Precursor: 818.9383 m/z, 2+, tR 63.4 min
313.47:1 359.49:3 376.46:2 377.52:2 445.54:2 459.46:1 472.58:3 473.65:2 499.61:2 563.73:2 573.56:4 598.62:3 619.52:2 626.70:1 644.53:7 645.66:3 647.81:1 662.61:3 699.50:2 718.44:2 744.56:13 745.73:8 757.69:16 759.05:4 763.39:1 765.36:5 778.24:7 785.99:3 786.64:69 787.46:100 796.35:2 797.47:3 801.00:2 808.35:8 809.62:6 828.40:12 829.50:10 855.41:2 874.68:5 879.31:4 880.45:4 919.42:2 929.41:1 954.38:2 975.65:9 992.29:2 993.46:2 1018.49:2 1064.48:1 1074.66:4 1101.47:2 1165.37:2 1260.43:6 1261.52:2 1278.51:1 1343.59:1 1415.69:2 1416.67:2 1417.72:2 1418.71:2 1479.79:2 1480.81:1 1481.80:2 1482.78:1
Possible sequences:
#1 (+229.16)-M(+15.99)WVTGVVTQGASR	0.90
Elemental formula: C68[13C]4H118N19[15N]O21S
Monoisotopic mass: 1635.8606 Da
Mass error: +0.9 ppm
Cleavages seen: 3 of 12
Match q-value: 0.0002
Neutral mass: 1635.862 Da
Matched peaks: 644.53 (b3-H2O), 645.66 (b3-H2O isotope), 662.61 (b3), 874.68 (y9), 975.65 (y10), 1074.66 (y11)

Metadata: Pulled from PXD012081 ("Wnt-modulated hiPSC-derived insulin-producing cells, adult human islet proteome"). The biological material was derived from Homo sapiens. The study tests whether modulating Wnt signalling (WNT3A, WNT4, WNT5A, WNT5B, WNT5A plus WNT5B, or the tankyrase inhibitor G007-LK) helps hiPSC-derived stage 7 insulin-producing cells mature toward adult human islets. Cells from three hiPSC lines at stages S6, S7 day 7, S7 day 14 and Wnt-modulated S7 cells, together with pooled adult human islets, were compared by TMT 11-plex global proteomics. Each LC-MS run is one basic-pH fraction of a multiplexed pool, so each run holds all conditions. Recorded for this sample: run type: fraction series; material: hiPSC-derived pancreatic endocrine cells and adult pancreatic islets (mixed in TMT pool); extract: basic pH reversed-phase peptide fraction. Proteins were subjected to digestion with trypsin. Spectra from Orbitrap Fusion, fragmentation method CID. Fragment masses are of low resolution, good to about 0.5 m/z.